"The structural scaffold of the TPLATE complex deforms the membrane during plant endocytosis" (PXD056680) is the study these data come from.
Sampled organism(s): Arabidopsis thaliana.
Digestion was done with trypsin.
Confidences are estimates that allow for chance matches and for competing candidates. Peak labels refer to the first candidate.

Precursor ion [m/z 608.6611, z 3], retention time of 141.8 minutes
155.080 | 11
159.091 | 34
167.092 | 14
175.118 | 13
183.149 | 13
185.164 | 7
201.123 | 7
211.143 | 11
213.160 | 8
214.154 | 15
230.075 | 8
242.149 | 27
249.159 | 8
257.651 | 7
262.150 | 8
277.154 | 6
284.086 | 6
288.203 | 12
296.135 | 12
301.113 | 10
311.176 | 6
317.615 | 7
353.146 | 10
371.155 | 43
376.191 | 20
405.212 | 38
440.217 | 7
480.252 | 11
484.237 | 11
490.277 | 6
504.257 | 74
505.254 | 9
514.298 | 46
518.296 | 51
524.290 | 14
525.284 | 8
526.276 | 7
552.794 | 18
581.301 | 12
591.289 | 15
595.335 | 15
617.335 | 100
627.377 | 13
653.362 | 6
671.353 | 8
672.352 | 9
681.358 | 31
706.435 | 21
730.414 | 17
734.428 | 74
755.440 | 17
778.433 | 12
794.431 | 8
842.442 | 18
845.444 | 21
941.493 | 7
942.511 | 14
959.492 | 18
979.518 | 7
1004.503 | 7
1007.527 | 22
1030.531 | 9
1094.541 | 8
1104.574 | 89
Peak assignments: 175.118 = y1 +R, 262.150 = y2 +S, 376.191 = y3 +N, 504.257 = y4 +Q, 617.335 = y5 +L, 730.414 = y6 +I, 845.444 = y7 +D, 959.492 = y8 +N, 480.252 = y8(2+), 1030.531 = y9 +A, 242.149 = b2 +(+57.02)-LA, 405.212 = b3 +Y, 518.296 = b4 +L, 681.358 = b5 +Y, 794.431 = b6 +L, 979.518 = b8 +AN, 1094.541 = b9 +D, 941.493 = y8-H2O, 214.154 = a2, 653.362 = a5, 230.075 = int(ND), 249.159 = int(YL-CO), 277.154 = int(YL), 301.113 = int(AND), 440.217 = int(YLY)
Ranked matches: {"(+57.02)-LAYLYLANDILQNSR": "75%"}
Observed mass: 1822.961 Da